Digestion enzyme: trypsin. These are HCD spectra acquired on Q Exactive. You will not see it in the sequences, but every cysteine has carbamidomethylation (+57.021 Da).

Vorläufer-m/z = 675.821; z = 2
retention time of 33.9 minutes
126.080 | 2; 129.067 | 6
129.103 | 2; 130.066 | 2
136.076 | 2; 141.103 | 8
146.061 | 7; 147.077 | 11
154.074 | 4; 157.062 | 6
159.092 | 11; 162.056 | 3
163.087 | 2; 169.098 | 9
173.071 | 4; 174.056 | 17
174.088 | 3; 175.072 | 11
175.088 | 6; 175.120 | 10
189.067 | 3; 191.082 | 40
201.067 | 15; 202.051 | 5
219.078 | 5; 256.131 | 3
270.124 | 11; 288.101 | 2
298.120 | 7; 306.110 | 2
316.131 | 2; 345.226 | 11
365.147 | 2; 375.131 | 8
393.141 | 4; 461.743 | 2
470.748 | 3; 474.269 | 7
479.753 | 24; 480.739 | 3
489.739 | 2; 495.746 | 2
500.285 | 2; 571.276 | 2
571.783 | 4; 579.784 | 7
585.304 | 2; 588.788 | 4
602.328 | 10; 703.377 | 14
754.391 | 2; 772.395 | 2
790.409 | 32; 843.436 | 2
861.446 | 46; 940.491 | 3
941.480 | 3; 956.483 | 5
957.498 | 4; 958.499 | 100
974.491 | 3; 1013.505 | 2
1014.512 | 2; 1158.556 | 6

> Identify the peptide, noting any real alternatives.
SSW[+31.9898]PASTQEGLR
P(correct): 90%
Other contenders: n/a

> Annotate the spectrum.
958.499 (y9), 861.446 (y8), 790.409 (y7), 479.753 (y9²⁺), 703.377 (y6), 159.092 (imm W), 345.226 (y3), 147.077 (a2), 175.072 (b2), 602.328 (y5), 175.120 (y1), 169.098 (internal PA), 375.131 (b3-H2O), 141.103 (internal PA-CO), 579.784 (y10-H2O²⁺), 474.269 (y4), 1158.556 (y10-H2O), 157.062 (b2-H2O), 393.141 (b3), 588.788 (y10²⁺), 470.748 (y9-H2O²⁺), 941.480 (y9-NH3), 940.491 (y9-H2O), 256.131 (internal PAS), 288.101 (internal SW[+31.9898]-H2O), 843.436 (y8-H2O), 316.131 (internal W[+31.9898]P), 585.304 (y5-NH3), 365.147 (a3), 306.110 (internal SW[+31.9898]), 772.395 (y7-H2O)